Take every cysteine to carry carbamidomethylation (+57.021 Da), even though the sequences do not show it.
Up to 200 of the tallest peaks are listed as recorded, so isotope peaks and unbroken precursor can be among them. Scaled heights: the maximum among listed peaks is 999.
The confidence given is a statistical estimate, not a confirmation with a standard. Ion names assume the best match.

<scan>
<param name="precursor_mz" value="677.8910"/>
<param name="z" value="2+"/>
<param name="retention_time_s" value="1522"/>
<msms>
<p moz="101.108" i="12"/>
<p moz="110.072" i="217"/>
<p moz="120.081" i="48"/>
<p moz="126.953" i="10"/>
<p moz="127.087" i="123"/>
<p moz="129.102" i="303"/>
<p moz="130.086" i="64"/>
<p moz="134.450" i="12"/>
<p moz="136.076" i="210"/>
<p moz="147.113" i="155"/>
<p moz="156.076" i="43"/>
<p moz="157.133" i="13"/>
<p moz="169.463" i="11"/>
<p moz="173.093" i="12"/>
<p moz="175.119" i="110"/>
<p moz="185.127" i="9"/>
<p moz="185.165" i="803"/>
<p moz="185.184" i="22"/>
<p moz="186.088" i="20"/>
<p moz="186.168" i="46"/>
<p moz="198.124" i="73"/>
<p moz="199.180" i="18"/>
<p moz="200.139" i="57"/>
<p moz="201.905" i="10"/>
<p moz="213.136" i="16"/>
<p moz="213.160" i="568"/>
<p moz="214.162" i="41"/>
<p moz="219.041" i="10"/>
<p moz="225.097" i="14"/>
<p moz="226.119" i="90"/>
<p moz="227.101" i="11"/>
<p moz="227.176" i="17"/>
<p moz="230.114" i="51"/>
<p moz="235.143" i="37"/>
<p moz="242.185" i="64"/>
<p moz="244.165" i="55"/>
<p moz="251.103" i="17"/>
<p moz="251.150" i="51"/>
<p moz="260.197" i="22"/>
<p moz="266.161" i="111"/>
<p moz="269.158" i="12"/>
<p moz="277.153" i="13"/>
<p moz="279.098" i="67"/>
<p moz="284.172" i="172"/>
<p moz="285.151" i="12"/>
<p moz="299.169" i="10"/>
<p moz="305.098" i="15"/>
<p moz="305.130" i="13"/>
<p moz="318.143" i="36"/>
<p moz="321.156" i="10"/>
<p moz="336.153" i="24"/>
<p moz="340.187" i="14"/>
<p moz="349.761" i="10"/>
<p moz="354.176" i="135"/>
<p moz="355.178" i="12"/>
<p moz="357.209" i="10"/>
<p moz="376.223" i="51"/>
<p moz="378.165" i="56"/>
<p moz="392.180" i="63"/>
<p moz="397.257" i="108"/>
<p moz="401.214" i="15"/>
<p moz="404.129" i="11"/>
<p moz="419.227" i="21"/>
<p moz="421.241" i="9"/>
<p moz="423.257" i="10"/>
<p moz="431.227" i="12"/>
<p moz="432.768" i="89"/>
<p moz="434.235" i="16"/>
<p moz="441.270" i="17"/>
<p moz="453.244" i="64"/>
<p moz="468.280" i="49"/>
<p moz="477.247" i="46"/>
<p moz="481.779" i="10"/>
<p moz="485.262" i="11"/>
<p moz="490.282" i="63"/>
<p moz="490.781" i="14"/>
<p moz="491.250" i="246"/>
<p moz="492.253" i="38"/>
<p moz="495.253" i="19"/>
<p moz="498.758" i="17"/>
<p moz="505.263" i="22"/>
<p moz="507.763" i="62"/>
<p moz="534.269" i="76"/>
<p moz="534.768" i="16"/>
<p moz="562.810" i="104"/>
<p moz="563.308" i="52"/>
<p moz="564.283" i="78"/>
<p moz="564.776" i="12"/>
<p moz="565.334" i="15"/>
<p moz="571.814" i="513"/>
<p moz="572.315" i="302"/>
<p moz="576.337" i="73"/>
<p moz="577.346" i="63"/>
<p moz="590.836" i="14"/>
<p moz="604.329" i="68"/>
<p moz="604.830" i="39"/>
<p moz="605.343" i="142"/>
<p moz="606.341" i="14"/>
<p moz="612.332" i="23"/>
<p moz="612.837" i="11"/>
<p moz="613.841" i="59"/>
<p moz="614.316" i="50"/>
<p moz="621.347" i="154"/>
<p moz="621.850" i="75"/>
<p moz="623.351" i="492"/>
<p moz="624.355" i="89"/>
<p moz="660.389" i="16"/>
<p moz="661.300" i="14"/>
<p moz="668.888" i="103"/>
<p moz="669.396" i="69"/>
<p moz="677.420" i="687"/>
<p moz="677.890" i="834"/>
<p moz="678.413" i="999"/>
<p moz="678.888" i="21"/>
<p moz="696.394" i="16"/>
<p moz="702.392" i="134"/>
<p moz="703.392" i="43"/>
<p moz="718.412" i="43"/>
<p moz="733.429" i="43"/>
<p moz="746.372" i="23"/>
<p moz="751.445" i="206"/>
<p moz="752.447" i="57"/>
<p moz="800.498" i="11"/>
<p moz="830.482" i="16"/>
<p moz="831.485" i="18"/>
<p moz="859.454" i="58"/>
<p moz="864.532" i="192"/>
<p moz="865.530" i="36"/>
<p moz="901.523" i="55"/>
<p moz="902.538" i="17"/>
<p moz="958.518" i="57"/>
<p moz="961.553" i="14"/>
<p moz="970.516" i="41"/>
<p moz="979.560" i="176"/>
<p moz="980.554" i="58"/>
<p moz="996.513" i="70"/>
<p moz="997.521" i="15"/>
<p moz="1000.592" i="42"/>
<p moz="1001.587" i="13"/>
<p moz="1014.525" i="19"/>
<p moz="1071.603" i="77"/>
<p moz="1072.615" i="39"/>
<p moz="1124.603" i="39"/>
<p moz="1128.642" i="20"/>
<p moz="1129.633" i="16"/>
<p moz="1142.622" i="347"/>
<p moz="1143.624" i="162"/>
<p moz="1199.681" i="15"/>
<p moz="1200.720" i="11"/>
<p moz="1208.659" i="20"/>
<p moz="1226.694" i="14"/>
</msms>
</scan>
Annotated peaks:
101.108 immonium K
110.072 immonium H
129.102 y1-H2O
130.086 y1-NH3
136.076 immonium Y
147.113 y1
185.165 a2
186.168 a2 isotope
213.160 b2
214.162 b2 isotope
227.101 internal PE
242.185 internal IK
251.103 internal YD-CO
251.150 internal IH
266.161 y2-H2O
279.098 internal YD
284.172 y2
340.187 internal PEI
376.223 b3
378.165 internal VYD
392.180 internal YDI
397.257 y3
432.768 y7^2
468.280 internal IKPE
477.247 internal PEIH
490.282 y8^2
490.781 y8^2 isotope
491.250 b4
492.253 b4 isotope
562.810 y9-H2O^2
563.308 y9-H2O^2 isotope
571.814 y9^2
572.315 y9^2 isotope
576.337 a5
604.329 b5
605.343 y5-H2O
606.341 y5-H2O isotope
621.347 y10^2
621.850 y10^2 isotope
623.351 y5
624.355 y5 isotope
668.888 prec-H2O^2
669.396 prec-H2O^2 isotope
677.890 prec^2
733.429 y6-H2O
751.445 y6
752.447 y6 isotope
864.532 y7
865.530 y7 isotope
958.518 b8
961.553 y8-H2O
979.560 y8
1071.603 b9
1072.615 b9 isotope
1124.603 y9-H2O
1142.622 y9
1143.624 y9 isotope
1208.659 b10
Peptide matches:
* LVYDIKPEIHK 0.99
PTMs: none; Calculated monoisotopic mass: 1353.7656 Da; Intensity explained: 65%; Cleavages seen: 9 of 10; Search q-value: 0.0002; Protein match: V-type proton ATPase subunit G (PSYICH_LOCUS2577, A0A9P0CMW5); Species: Psylliodes chrysocephalus; Order not fixed by the main ion series: P7-E8

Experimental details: The biological source of the sample is Psylliodes chrysocephalus. Sample details: material: whole body, adult females (pool of 4). The proteins had been digested by trypsin. Measured on Q Exactive (HCD).